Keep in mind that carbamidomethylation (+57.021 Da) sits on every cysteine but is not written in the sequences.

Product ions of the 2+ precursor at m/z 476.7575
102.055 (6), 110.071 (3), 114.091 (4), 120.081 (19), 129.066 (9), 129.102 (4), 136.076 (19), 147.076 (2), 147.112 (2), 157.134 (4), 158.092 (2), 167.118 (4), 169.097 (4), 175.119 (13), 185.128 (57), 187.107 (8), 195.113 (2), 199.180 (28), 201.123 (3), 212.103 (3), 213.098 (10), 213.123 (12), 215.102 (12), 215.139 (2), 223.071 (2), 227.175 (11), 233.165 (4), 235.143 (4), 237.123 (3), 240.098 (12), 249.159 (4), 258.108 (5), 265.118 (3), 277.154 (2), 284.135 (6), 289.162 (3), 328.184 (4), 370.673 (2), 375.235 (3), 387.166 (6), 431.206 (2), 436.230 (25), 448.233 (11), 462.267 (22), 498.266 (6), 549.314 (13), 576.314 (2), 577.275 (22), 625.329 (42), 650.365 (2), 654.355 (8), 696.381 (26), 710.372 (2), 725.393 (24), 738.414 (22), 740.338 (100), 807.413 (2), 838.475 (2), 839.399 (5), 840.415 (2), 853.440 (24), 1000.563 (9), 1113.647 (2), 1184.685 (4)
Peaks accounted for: y1+ at 175.119 | y3+ at 375.235 | y4+ at 462.267 | y5+ at 625.329 | y6+ at 738.414 | y7+ at 853.440 | b2+ at 215.102 | b3+ at 328.184 | y1-NH3+ at 158.092 | a2+ at 187.107 | imm Y at 136.076
Proposed sequence: VDIYSLSR (confidence 99%)
Elemental formula: C42H69N11O14
Calculated monoisotopic mass: 951.5025 Da
Share of listed intensity explained: 25%
Neutral mass: 951.500 Da

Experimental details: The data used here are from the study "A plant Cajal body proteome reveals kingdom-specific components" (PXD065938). The sample derives from Nicotiana benthamiana. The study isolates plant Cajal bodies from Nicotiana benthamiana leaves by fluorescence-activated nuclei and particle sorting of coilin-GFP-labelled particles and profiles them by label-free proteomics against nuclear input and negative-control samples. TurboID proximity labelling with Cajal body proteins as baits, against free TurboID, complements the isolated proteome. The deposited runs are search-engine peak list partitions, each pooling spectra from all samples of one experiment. Sample details: material: leaf nuclear fractions and isolated Cajal bodies; extract: fluorescence-activated sorted nuclei and particles, crosslink reversed; method: label-free, Orbitrap Exploris 480, top20 HCD; pooled peak list. Protease used: trypsin. These are deconvoluted peaks, so an ion of higher charge, the precursor included, can appear at its 1+ m/z.